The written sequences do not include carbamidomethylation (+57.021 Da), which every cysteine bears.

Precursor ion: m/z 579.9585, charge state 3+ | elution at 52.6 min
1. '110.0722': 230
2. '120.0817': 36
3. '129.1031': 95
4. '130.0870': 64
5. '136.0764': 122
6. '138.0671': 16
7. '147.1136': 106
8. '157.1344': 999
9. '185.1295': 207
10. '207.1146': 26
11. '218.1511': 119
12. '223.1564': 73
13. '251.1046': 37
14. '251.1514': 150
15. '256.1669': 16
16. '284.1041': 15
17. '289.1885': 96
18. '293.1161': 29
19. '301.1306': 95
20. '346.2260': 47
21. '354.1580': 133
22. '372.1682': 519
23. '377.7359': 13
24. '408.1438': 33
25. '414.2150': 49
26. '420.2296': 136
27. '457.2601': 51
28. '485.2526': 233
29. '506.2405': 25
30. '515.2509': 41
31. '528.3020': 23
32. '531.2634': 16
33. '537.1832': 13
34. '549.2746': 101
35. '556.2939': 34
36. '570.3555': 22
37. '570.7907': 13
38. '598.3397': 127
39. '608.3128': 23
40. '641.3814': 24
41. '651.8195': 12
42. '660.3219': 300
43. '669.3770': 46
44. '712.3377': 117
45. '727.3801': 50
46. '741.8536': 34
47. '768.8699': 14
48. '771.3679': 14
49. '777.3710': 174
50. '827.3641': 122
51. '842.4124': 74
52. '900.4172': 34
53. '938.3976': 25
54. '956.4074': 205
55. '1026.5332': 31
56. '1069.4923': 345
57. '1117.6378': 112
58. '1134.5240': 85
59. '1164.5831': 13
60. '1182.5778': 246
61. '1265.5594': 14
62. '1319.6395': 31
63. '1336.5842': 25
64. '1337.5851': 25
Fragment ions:
mz,ion
147.1136,y1
218.1511,y2
289.1885,y3
420.2296,y4
549.2746,y5
712.3377,y6
827.3641,y7
956.4074,y8
1069.4923,y9
1182.5778,y10
1319.6395,y11
660.3219,y11^2
741.8536,y12^2
777.3710,y13^2
185.1295,b2
256.1669,b3
556.2939,b5
669.3770,b6
1026.5332,b9
129.1031,y1-18
130.0870,y1-17
531.2634,y5-18
938.3976,y8-18
157.1344,a2
641.3814,a6
223.1564,int HL-28
251.1514,int HL
293.1161,int YE
301.1306,int YH
372.1682,int AYH
408.1438,int EDY
414.2150,int YHL
485.2526,int IAYH
537.1832,int EDYE
110.0722,imm. H
136.0764,imm. Y
First choice: AIAYHLLEDYEMAAK
Match confidence: confident, 99%
Alternatives: none found
Molecular formula: C79H120N18O24S; Mass error: +5.4 ppm; Intensity explained: 82%; Cleavages seen: 13 of 14; Species: Homo sapiens; Precursor neutral mass: 1736.854 Da; Residues the ladder does not order: A1-I2

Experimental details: The sample was taken from Homo sapiens. Fragment ions were generated by HCD.